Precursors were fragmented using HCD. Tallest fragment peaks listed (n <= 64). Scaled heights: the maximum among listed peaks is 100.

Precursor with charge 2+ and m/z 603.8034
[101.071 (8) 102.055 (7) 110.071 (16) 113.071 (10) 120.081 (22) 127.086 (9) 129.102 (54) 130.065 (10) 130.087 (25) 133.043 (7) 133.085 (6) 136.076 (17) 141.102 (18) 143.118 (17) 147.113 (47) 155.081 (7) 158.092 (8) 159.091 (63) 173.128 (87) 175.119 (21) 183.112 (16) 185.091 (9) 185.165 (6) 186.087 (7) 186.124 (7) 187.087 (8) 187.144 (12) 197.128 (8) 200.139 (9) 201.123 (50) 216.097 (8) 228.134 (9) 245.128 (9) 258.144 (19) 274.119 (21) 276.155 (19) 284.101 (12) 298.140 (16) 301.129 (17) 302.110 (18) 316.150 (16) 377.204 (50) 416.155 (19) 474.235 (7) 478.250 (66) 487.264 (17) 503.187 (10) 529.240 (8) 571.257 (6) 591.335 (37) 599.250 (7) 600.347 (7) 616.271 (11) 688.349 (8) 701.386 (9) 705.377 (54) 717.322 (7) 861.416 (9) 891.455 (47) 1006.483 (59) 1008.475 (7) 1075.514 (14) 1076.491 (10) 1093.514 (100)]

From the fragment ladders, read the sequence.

The neutral mass of the precursor (m/z 603.8034, 2+) is 1205.592 Da.

y series (read from the C-terminus; start 19.018, water plus a proton):
y1 147.113: +128.095 = K
y2 276.155: +129.042 = E
y3 377.204: +101.049 = T
y4 478.250: +101.046 = T
y5 591.335: +113.085 = L/I
y6 705.377: +114.042 = N
y7 891.455: +186.078 = W
y8 1006.483: +115.028 = D
y9 1093.514: +87.031 = S
The whole peptide (MH+) lies 113.09 above the last y ion, matching L/I

b ladder as read from the N-terminus, with a proton (1.007) as the base:
b2 201.123: +200.116 = a gap consistent with L/I + S, or T + V
b3 316.150: +115.027 = D
b5 616.271: +300.121 = a gap consistent with H + Y, or N + W

Matched to ISDWNLTTEK, 1205.593 Da calc. Caveat: nothing in these steps tells L from I.

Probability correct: 99%
Ions assigned: 102.055 = imm E | 129.102 = y_1-H2O | 130.087 = y_1-NH3 | 147.113 = y_1 | 159.091 = imm W | 173.128 = a_2 | 183.112 = b_2-H2O | 200.139 = int(NL-CO) | 201.123 = b_2 | 228.134 = int(NL) | 258.144 = y_2-H2O | 274.119 = int(DW-CO) | 276.155 = y_2 | 298.140 = b_3-H2O | 301.129 = int(WN) | 302.110 = int(DW) | 316.150 = b_3 | 377.204 = y_3 | 416.155 = int(DWN) | 478.250 = y_4 | 503.187 = int(SDWN) | 529.240 = int(DWNL) | 591.335 = y_5 | 599.250 = b_5-NH3 | 616.271 = b_5 | 688.349 = y_6-NH3 | 705.377 = y_6 | 891.455 = y_7 | 1006.483 = y_8 | 1075.514 = y_9-H2O | 1076.491 = y_9-NH3 | 1093.514 = y_9